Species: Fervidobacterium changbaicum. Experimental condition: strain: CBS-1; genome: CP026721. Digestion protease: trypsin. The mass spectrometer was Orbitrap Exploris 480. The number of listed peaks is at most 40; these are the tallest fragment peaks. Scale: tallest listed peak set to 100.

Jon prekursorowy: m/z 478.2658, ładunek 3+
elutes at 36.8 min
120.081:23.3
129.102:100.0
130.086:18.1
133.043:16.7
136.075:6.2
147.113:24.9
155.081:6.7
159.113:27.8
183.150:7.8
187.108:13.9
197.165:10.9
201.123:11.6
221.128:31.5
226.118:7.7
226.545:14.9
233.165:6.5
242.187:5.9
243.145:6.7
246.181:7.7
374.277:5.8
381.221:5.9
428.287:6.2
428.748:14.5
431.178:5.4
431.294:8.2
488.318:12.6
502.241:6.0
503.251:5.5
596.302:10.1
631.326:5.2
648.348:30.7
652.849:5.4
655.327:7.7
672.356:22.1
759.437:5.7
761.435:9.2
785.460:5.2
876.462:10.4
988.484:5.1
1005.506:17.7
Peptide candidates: {"KLSVEDLC(cam)NKVK": "99%"}
Modifications: carbamidomethylation on C8
Elemental formula: C61H109N17O20S
Calculated mass: 1431.7756 Da
Precursor mass error: +0.0 ppm
Matched intensity: 61%
Matched peaks: y1 147.113, y2 246.181, y3 374.277, y4 488.318, y5 648.348, y6 761.435, y6++ 381.221, y7 876.462, y8 1005.506, y8++ 503.251, y10++ 596.302, y11++ 652.849, b2 242.187, b4 428.287, b6 672.356, y1-H2O 129.102, y1-NH3 130.086, y5-NH3 631.326, y8-NH3 988.484, b6-NH3 655.327, internal-SVED 431.178, imm C(cam) 133.043